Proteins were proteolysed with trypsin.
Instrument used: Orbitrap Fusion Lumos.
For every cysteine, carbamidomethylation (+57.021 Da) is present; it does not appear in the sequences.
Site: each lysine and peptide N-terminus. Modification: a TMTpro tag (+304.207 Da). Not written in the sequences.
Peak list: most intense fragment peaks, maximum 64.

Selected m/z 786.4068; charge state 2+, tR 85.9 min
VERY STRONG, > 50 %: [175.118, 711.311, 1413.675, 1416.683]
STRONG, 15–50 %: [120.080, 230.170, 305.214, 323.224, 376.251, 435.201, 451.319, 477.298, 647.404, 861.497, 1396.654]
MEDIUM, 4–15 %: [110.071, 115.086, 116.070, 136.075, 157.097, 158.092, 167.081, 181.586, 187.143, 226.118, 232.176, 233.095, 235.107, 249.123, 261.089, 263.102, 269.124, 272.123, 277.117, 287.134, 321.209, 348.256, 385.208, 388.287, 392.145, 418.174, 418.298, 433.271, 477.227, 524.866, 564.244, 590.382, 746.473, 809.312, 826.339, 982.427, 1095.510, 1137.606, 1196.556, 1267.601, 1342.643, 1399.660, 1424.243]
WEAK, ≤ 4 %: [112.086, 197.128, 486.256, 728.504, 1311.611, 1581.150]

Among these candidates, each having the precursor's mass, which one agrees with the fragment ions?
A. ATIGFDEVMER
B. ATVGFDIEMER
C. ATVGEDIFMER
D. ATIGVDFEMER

D.

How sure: 99%
Fragment matches: y5 at 711.311; y1 at 175.118; cleaved tag at 305.214; imm(F) at 120.080; y3 at 435.201; b2 at 477.298; b6 at 861.497; b1 at 376.251; b4 at 647.404; y3-NH3 at 418.174; y1-NH3 at 158.092; y8 at 982.427; int. FE at 277.117; int. GVD at 272.123; a1 at 348.256; int. EM at 261.089; y9 at 1095.510; b3 at 590.382; y10 at 1196.556; int. DF-CO at 235.107; y6 at 826.339; y2-NH3 at 287.134; int. FE-CO at 249.123; int. DF at 263.102; b8 at 1137.606; y6-NH3 at 809.312; b5 at 746.473; int. IGVD at 385.208; int. GV at 157.097; int. EM-CO at 233.095; y4 at 564.244; int. DFE at 392.145; imm(R-NH3) at 112.086